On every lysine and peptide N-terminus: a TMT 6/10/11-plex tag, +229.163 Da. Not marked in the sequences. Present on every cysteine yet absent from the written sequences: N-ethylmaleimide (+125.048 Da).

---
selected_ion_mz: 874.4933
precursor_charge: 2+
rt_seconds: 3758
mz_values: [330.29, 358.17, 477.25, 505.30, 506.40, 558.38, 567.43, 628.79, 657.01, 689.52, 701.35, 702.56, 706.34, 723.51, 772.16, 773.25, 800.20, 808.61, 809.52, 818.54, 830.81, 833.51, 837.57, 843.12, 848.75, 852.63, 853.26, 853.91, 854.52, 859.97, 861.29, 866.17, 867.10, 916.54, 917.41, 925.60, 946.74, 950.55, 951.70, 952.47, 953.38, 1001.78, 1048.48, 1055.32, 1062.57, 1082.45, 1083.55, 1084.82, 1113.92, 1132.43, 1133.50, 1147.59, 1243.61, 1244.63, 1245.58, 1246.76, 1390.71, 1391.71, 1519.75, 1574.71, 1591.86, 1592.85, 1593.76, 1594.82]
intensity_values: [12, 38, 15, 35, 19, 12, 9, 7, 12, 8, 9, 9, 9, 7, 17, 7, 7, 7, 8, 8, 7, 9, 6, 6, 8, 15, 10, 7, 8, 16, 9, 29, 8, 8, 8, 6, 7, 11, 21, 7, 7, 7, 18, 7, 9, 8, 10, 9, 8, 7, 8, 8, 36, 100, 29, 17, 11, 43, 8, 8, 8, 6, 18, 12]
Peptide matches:
1. QFPVMTQAISQIR	near certain
Calculated monoisotopic mass: 1746.9654 Da; Error: +3.8 ppm; Backbone bonds with an ion: 5 of 12; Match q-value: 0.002; Protein match: Acyl-CoA dehydrogenase family member 10 (Acad10, Q8K370); Protein positions: 134-146; Taxon: Mus musculus; Order not fixed by the main ion series: P3-V4, T6-A8, I9-R13
Peak labels: 916.54 -> y8+; 1243.61 -> y11+; 1390.71 -> y12+; 358.17 -> b1+; 505.30 -> b2+; 701.35 -> b4+; 1132.43 -> b8+; 330.29 -> a1+; 477.25 -> a2+

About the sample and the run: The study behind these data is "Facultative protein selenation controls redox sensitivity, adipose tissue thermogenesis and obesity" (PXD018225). The sample was taken from Mus musculus. The protease used was trypsin. Recorded with CID fragmentation (instrument: LTQ Orbitrap Velos). Expect fragment mass errors of up to 0.5 m/z.